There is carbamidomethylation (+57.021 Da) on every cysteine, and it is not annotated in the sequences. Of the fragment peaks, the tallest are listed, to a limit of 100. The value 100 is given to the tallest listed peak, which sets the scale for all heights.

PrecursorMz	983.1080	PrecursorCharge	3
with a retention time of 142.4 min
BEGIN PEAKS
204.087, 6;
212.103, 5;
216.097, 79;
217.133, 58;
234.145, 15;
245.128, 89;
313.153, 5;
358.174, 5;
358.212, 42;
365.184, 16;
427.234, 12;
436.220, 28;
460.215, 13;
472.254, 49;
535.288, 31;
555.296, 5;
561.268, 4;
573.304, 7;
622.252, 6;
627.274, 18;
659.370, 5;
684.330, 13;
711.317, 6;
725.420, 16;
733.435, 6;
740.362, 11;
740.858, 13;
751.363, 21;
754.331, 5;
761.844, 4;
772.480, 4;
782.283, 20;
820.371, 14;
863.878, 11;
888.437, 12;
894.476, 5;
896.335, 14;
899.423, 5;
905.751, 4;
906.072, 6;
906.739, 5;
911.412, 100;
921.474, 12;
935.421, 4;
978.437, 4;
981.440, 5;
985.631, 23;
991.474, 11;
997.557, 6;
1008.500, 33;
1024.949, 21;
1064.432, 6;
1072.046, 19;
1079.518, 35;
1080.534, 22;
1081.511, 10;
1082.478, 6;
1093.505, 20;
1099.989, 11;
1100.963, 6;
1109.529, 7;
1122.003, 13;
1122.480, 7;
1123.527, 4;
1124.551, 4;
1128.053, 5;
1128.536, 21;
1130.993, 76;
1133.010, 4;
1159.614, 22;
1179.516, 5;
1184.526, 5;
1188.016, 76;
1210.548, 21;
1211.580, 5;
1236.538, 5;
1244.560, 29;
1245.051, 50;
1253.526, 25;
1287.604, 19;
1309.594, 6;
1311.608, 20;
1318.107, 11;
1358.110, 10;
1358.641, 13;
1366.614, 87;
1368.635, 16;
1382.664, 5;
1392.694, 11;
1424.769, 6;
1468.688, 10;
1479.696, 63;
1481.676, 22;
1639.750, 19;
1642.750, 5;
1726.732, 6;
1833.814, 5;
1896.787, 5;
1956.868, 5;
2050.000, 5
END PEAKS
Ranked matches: {"SQPFINPDSQGHCPATSDSGITDVAMSK": 0.99}
Intensity explained: 68%
Protein: E3 ubiquitin-protein ligase SHPRH (SHPRH, Q149N8)
Observed mass: 2946.302 Da
Order taken from the database: S1-Q2, G11-H12, G20-I21, T22-D23, S27-K28
Ion assignments: 212.103 [internal NP], 216.097 [b2], 217.133 [internal PF-CO], 234.145 [y2], 245.128 [internal PF], 313.153 [b3], 358.212 [internal PFI], 365.184 [y3], 436.220 [y4], 460.215 [b4], 472.254 [internal PFIN], 535.288 [y5], 555.296 [b5-H2O], 573.304 [b5], 684.330 [internal PFINPD], 740.362 [y15++], 740.858 [y15++ isotope], 751.363 [y7], 820.371 [y16++], 899.423 [b8], 911.412 [y26+++], 921.474 [y9], 981.440 [y19++], 991.474 [y10-NH3], 1008.500 [y10], 1024.949 [y20++], 1082.478 [y21++], 1122.003 [y22-H2O++], 1122.480 [y22-NH3++], 1123.527 [y11], 1130.993 [y22++], 1179.516 [y23-NH3++], 1188.016 [y23++], 1210.548 [y12], 1244.560 [y24++], 1245.051 [y24++ isotope], 1309.594 [y25-NH3++], 1311.608 [y13], 1318.107 [y25++], 1358.110 [y26-NH3++], 1366.614 [y26++], 1382.664 [y14], 1479.696 [y15], 1639.750 [y16], 1833.814 [y18]

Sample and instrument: The origin of the sample is Homo sapiens. Conditions of this sample: strain: K562; treatment: none (nuclear proteome); extract: nuclear extract, FASP digest; method: label-free, SAX fractionation; fraction: SAX pH 8. Digest: trypsin. The spectra were recorded with HCD fragmentation.